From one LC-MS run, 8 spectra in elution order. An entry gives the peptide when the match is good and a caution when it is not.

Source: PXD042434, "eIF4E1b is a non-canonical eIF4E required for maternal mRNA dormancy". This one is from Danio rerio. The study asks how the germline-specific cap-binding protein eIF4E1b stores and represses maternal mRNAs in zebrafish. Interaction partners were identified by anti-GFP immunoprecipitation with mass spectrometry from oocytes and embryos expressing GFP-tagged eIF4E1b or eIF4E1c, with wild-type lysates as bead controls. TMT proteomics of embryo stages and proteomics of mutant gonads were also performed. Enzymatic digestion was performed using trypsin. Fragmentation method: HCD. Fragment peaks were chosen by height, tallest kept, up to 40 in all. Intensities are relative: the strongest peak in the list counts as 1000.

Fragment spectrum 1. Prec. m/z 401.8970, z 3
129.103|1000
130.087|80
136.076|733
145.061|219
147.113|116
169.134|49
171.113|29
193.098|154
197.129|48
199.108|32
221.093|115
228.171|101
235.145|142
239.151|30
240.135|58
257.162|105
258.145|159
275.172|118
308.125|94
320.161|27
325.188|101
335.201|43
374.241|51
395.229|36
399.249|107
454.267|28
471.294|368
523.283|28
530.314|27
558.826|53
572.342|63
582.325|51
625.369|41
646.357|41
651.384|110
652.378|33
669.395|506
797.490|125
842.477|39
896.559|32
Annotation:
147.113,y1 +K
275.172,y2 +Q
374.241,y3 +V
471.294,y4 +P
572.342,y5 +T
669.395,y6 +P
335.201,y6^2
797.490,y7 +K
399.249,y7^2
896.559,y8 +V
530.314,y9^2 +Y
558.826,y10^2 +G
145.061,b2 +SG
308.125,b3 +Y
129.103,y1-H2O
130.087,y1-NH3
257.162,y2-H2O
258.145,y2-NH3
454.267,y4-NH3
651.384,y6-H2O
169.134,internal PV-CO
171.113,internal PT-CO
193.098,internal GY-CO
197.129,internal PV
199.108,internal PT
221.093,internal GY
228.171,internal VK
320.161,internal GYV
325.188,internal PVQ
395.229,internal PTPV
136.076,immonium Y
Ranked matches:
* SGYVKPTPVQK | near certain
Modifications: none
Molecular formula: C55H90N14O16
Monoisotopic mass: 1202.6659 Da
From protein: Probable ATP-dependent RNA helicase DDX4 isoform X1 (ddx4, A0AC58GIH0)
Protein's organism: Danio rerio
Order taken from the database: none

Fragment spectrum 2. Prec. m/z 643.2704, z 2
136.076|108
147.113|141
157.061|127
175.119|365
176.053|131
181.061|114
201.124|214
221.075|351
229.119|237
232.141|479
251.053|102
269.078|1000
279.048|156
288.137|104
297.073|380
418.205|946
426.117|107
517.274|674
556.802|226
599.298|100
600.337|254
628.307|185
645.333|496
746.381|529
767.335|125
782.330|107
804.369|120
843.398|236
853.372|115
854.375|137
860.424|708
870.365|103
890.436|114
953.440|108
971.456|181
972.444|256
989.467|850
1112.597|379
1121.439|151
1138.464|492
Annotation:
175.119,y1 +R
232.141,y2 +G
418.205,y4 +GE
517.274,y5 +V
645.333,y6 +Q
746.381,y7 +T
860.424,y8 +N
989.467,y9 +E
1138.464,y10 +C[+45.9877]
297.073,b2 +FC[+45.9877]
426.117,b3 +E
628.307,y6-NH3
843.398,y8-NH3
971.456,y9-H2O
972.444,y9-NH3
1121.439,y10-NH3
269.078,a2
251.053,internal C[+45.9877]E-CO
279.048,internal C[+45.9877]E
Ranked matches:
* FC[+45.9877]ENTQVGEGR | very likely
From protein: Golgi apparatus protein 1 (glg1b, Q0P419)
Protein's organism: Danio rerio

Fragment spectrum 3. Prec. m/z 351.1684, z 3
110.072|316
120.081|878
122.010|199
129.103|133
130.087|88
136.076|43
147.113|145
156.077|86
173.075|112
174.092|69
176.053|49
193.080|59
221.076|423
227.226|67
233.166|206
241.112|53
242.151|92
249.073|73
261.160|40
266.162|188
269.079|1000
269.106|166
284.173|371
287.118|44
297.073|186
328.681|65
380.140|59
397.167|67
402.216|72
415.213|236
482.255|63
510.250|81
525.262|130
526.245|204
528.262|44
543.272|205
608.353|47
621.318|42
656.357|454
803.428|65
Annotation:
147.113,y1 +K
284.173,y2 +H
415.213,y3 +M
543.272,y4 +Q
656.357,y5 +L
328.681,y5^2
803.428,y6 +F
402.216,y6^2
249.073,b2 +VC[+45.9877]
129.103,y1-H2O
130.087,y1-NH3
266.162,y2-H2O
525.262,y4-H2O
526.245,y4-NH3
221.076,a2
233.166,internal FL-CO
241.112,internal MH-CO
242.151,internal LQ
261.160,internal FL
269.079,internal C[+45.9877]F-CO
269.106,internal MH
297.073,internal C[+45.9877]F
397.167,internal QMH
510.250,internal LQMH
110.072,immonium H
120.081,immonium F
Ranked matches:
* VC[+45.9877]FLQMHK | very likely
From protein: Transcription factor IIIA (gtf3ab, F1R8L4)
Protein's organism: Danio rerio

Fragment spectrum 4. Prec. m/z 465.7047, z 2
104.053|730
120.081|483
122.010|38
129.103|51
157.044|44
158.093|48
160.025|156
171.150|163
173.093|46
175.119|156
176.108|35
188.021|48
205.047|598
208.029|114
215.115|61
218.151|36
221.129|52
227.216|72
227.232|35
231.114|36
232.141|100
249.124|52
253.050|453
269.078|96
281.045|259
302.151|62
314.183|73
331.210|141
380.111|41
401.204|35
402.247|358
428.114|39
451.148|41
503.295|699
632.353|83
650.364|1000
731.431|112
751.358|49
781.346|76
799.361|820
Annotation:
175.119,y1 +R
232.141,y2 +G
331.210,y3 +V
402.247,y4 +A
503.295,y5 +T
650.364,y6 +F
799.361,y7 +C[+45.9877]
281.045,b2 +MC[+45.9877]
428.114,b3 +F
158.093,y1-NH3
215.115,y2-NH3
314.183,y3-NH3
632.353,y6-H2O
781.346,y7-H2O
253.050,a2
173.093,internal TA
221.129,internal FT-CO
231.114,internal FT-H2O
249.124,internal FT
104.053,immonium M
120.081,immonium F
Ranked matches:
* MC[+45.9877]FTAVGR | very likely
From protein: Uncharacterized protein si:dkey-88l16.3 isoform X1 (si:dkey-88l16.3, A0AC58GLH5)
Protein's organism: Danio rerio

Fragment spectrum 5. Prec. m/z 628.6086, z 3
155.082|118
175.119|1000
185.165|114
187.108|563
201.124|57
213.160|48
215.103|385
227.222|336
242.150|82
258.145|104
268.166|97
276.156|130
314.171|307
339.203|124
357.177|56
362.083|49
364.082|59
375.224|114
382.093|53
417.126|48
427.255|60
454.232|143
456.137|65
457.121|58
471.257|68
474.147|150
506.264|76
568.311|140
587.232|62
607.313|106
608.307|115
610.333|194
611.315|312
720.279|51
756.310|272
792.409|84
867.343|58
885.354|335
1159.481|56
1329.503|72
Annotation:
276.156,y2 +EK
375.224,y3 +V
506.264,y4 +M
607.313,y5 +T
756.310,y6 +C[+45.9877]
885.354,y7 +E
1329.503,y11
215.103,b2 +DV
314.171,b3 +V
427.255,b4 +I
258.145,y2-H2O
867.343,y7-H2O
720.279,y12-H2O^2
187.108,a2
185.165,internal VI-CO
213.160,internal VI
242.150,internal IQ
357.177,internal IQD
364.082,internal C[+45.9877]TM-H2O
382.093,internal C[+45.9877]TM
474.147,internal QDDD
Ranked matches:
* DVVIQDDDVEC[+45.9877]TMVEK | very likely

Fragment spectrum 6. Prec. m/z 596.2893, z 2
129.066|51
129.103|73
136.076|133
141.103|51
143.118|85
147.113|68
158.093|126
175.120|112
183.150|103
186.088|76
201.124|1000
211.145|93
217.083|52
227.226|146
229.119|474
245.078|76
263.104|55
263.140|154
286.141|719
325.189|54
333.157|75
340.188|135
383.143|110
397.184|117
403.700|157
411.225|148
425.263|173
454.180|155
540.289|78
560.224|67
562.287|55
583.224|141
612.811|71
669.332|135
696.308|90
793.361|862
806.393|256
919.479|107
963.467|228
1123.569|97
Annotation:
147.113,y1 +K
383.143,y3 +C[+45.9877]S
454.180,y4 +A
583.224,y5 +E
696.308,y6 +L
793.361,y7 +P
397.184,y7^2
963.467,y9 +GL
229.119,b2 +DI
286.141,b3 +G
129.103,y1-H2O
201.124,a2
183.150,internal LP-CO
211.145,internal LP
340.188,internal PLE
411.225,internal PLEA
560.224,internal PLEAC[+45.9877]
Ranked matches:
* DIGLPLEAC[+45.9877]SK | very likely
From protein: Endothelial differentiation-related factor 1 homolog (edf1, Q6PBY3)
Protein's organism: Danio rerio

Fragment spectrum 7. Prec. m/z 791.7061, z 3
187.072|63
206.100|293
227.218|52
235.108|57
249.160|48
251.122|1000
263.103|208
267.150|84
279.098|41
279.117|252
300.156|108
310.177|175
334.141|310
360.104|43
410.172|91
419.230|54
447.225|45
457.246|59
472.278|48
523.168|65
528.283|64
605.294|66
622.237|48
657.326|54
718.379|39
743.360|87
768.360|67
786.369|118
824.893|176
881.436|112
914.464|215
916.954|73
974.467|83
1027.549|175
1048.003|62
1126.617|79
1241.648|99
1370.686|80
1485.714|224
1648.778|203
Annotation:
310.177,y2 +YK
457.246,y3 +F
528.283,y4 +A
657.326,y5 +E
786.369,y6 +E
914.464,y7 +K
1027.549,y8 +I
1126.617,y9 +V
1241.648,y10 +D
1370.686,y11 +E
1485.714,y12 +D
743.360,y12^2
1648.778,y13 +Y
824.893,y13^2
881.436,y14^2 +L
916.954,y15^2 +A
974.467,y16^2 +D
1048.003,y17^2 +F
279.117,b2 +MF
768.360,y6-H2O
251.122,a2
187.072,internal DA
235.108,internal FD-CO
263.103,internal FD
279.098,internal YD
300.156,internal DAL
334.141,internal FDA
360.104,internal DED
410.172,internal FFD
447.225,internal FDAL
523.168,internal YDED
Ranked matches:
* MFFDALYDEDVIKEEAFYK | near certain
Modifications: none
Molecular formula: C112H157N21O34S
Monoisotopic mass: 2372.0923 Da
From protein: Eukaryotic translation initiation factor 4 gamma 1a isoform X1 (eif4g1a, A0A8M3B020)
Protein's organism: Danio rerio
Order taken from the database: M1-F2, Y18-K19

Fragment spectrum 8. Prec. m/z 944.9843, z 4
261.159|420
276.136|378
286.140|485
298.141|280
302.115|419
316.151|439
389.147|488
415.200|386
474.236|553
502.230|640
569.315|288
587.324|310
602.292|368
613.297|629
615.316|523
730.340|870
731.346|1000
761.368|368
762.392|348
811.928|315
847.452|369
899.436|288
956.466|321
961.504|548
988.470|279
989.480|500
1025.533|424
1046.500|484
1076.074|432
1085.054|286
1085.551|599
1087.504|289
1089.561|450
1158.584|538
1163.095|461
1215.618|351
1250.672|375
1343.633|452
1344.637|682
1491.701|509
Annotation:
261.159,y2 +NK
569.315,b6
Ranked matches:
* ALPMGVDQTNLEALFQQDLAVLNRPQYQQAYNK | toss-up